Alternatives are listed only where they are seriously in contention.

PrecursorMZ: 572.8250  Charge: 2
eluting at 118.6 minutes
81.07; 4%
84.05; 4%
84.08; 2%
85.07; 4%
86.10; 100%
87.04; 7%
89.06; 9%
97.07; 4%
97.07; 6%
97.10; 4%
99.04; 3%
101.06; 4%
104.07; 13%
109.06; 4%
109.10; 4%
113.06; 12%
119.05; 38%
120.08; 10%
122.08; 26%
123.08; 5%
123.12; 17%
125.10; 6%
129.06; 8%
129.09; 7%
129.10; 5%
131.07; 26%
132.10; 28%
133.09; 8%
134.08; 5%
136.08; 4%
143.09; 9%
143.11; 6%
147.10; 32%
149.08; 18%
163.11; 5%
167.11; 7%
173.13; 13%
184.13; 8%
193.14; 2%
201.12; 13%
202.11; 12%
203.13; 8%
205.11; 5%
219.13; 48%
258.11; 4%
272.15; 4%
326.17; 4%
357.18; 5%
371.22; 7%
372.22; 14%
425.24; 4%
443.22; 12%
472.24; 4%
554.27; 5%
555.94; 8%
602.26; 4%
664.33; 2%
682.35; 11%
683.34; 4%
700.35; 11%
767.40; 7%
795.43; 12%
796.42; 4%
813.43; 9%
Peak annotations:
84.05 immonium E-H2O
86.10 immonium L/I
132.10 y1
201.12 y2-H2O
219.13 y2
258.11 b2
357.18 b3
682.35 b6-H2O
700.35 b6
795.43 b7-H2O
813.43 b7
Leading candidate: QEVIETLLSL (prob. 99%)
Modifications: none
Elemental formula: C51H89N11O18
Precursor mass error: -2.8 ppm
Backbone bonds with an ion: 6 of 9
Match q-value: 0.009
Species: Homo sapiens

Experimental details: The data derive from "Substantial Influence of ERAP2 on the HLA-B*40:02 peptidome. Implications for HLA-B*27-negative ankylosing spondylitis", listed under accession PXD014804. This sample is of Homo sapiens origin. These are peptides measured without any protease digest. Setup: Q Exactive, HCD.